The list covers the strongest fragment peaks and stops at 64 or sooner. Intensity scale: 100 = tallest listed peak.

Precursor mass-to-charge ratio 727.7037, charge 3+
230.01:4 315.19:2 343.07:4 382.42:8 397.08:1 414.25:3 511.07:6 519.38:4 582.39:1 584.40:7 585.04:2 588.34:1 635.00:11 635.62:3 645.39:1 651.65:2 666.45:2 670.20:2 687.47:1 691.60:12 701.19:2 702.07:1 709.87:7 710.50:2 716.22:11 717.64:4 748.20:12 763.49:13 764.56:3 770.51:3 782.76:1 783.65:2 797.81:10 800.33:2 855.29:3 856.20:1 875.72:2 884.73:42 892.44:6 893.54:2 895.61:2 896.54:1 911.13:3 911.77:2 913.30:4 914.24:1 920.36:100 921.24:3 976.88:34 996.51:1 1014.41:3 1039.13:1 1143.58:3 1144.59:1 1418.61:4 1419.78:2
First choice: DNIAC[+71.0371]VILTFKEPFGTEGR, 0.90
Mass error: -2.0 ppm | Explained intensity: 81% | Source protein: Glucose-6-phosphate 1-dehydrogenase (G6PD, P11413) | Location: 228-246 | Species: Homo sapiens
Peak annotations: b2 = 230.01 | y7++ = 382.42 | b4 = 414.25 | y9++ = 511.07 | y5 = 519.38 | y11++ = 635.00 | y6 = 666.45 | b6-NH3 = 670.20 | y12++ = 691.60 | b12++ = 709.87 | y13++ = 748.20 | y7 = 763.49 | y7 isotope = 764.56 | y14++ = 797.81 | b7 = 800.33 | y15++ = 884.73 | y8 = 892.44 | y8 isotope = 893.54 | b8 = 913.30 | b8 isotope = 914.24 | y16++ = 920.36 | y17++ = 976.88 | b9 = 1014.41 | b10-H2O = 1143.58 | b10-H2O isotope = 1144.59 | b12 = 1418.61 | b12 isotope = 1419.78

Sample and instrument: Sample organism: Homo sapiens. Recorded for this sample: strain: HEK293T; material: Flag-immunopurified G6PD from cells; genotype: G6PD site-specific acetyl-lysine K432; extract: in-gel trypsin digest of G6PD band. The sample was digested using trypsin. Acquired on LTQ Orbitrap with CID. Fragments were measured at unit resolution, so match them within 0.5 m/z.